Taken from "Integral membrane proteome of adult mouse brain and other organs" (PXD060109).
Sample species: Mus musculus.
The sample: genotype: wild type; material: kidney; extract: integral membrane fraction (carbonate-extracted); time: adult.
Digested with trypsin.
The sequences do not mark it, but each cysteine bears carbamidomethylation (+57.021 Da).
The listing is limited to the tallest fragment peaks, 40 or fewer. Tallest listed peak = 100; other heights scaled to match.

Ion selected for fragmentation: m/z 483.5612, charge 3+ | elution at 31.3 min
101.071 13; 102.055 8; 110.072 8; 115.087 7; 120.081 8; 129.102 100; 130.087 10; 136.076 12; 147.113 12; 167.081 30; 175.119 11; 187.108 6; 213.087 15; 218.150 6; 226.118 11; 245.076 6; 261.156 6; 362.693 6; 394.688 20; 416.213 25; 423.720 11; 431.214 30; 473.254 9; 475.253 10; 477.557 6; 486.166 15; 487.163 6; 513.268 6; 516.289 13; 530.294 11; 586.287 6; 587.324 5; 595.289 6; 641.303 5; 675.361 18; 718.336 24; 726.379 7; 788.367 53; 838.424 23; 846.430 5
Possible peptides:
#1 QMEDVKGDEAQAK 0.99
Modifications: none
Error: +0.3 ppm
Cleavages seen: 7 of 12
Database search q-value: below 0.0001
Protein match: Cingulin-like protein 1 (Cgnl1, Q6AW69)
Position in protein: 847-859
Stretches of unproven order: Q1-M2, E3-D4, D8-Q11
Interpreted peaks: 129.102 is y1-H2O, 788.367 is b7, 718.336 is y7, 394.688 is b7++, 486.166 is b4-H2O, 101.071 is a1, 147.113 is y1, 423.720 is y8++, 130.087 is y1-NH3, 473.254 is y9++, 102.055 is imm(E), 477.557 is p-H2O+++, 586.287 is y11-H2O++, 595.289 is y11++, 218.150 is y2, 846.430 is y8